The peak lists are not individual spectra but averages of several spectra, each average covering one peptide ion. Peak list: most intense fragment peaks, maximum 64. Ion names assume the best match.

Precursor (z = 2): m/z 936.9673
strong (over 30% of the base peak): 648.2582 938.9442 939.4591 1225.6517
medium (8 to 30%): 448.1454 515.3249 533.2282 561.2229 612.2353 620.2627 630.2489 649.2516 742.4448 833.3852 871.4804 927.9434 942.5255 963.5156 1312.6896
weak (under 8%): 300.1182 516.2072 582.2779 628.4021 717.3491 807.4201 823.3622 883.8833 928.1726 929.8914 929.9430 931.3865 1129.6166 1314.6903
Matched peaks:
| m/z | ion |
|---|---|
| 515.32 | y4 |
| 628.40 | y5 |
| 742.44 | y6 |
| 871.48 | y7 |
| 942.53 | y8 |
| 1225.65 | y10 |
| 1312.69 | y11 |
| 448.15 | b4 |
| 561.22 | b5 |
| 648.26 | b6 |
| 931.39 | b8 |
| 630.25 | b6-H2O |
| 533.23 | a5 |
| 620.26 | a6 |
| 927.94 | p-H2O 2+ |
| 649.25 | b6 13C |
Candidate: TC(+57.02)EGLSPWAENLQIVR
P(correct): 0.99
PTMs: carbamidomethylation on C2
Molecular formula: C81H129N23O26S
Monoisotopic mass: 1871.9200 Da
Matched intensity: 54%
Stretches of unproven order: T1-G4, P7-W8, Q13-R16

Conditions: In terms of species, the sample is from Zea mays. MS/MS fragmentation: CID.